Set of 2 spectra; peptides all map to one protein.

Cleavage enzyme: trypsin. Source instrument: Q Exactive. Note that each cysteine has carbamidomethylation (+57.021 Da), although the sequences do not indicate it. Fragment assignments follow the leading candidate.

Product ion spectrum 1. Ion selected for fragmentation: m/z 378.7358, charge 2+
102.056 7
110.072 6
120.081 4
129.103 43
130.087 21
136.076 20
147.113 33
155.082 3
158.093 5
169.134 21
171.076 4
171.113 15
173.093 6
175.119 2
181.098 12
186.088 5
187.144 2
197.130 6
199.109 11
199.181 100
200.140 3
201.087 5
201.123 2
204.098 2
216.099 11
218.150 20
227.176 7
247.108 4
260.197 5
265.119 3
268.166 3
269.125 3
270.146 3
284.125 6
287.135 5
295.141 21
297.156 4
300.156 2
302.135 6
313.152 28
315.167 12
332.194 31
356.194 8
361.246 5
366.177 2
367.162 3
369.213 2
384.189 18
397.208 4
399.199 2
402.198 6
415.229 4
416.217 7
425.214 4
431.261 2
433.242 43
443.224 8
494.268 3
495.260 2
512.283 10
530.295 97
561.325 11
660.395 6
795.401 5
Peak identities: [(147.11, "y1"), (218.15, "y2"), (332.19, "y3"), (433.24, "y4"), (530.30, "y5"), (227.18, "b2"), (129.10, "y1-H2O"), (130.09, "y1-NH3"), (200.14, "y2-H2O"), (201.12, "y2-NH3"), (315.17, "y3-NH3"), (415.23, "y4-H2O"), (416.22, "y4-NH3"), (512.28, "y5-H2O"), (199.18, "a2"), (158.09, "internal-NA-CO"), (171.11, "internal-PT-CO"), (181.10, "internal-PT-H2O"), (186.09, "internal-NA"), (199.11, "internal-PT"), (216.10, "internal-TN"), (269.13, "internal-TNA-H2O"), (287.14, "internal-TNA"), (295.14, "internal-PTN-H2O"), (313.15, "internal-PTN"), (384.19, "internal-PTNA")]
Candidates:
#1 LIPTNAK: very high

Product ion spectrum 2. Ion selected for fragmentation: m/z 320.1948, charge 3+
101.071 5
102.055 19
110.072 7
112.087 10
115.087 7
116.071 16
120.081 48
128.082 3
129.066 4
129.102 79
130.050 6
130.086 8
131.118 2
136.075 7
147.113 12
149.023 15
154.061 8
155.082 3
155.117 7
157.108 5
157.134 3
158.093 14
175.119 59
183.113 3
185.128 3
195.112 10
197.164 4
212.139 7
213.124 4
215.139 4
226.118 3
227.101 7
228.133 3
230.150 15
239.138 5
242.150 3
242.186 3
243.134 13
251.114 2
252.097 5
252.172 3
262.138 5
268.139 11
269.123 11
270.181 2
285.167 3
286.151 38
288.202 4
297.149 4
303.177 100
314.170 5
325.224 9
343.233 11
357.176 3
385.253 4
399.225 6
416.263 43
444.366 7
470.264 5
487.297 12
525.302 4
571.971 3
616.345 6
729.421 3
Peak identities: [(175.12, "y1"), (303.18, "y2"), (416.26, "y3"), (487.30, "y4"), (616.35, "y5"), (729.42, "y6"), (230.15, "b2"), (343.23, "b3"), (157.11, "y1-H2O"), (158.09, "y1-NH3"), (285.17, "y2-H2O"), (286.15, "y2-NH3"), (212.14, "b2-H2O"), (213.12, "b2-NH3"), (325.22, "b3-H2O"), (525.30, "b5-H2O"), (157.13, "internal-AL-CO"), (185.13, "internal-AL"), (215.14, "internal-IE-CO"), (242.15, "internal-LQ"), (242.19, "internal-KI"), (243.13, "internal-IE"), (314.17, "internal-IEA"), (101.07, "imm(Q)"), (102.06, "imm(E)"), (112.09, "imm(R-NH3)")]
Candidates:
#1 TKIEALQR: very high

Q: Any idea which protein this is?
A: Band 7 domain-containing protein (FUT82_07710, A0A0B7H018, Treponema phagedenis).

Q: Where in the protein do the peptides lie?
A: LIPTNAK (63-69), TKIEALQR (142-149).

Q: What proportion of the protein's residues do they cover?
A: 15 of 295 amino acid residues (5%).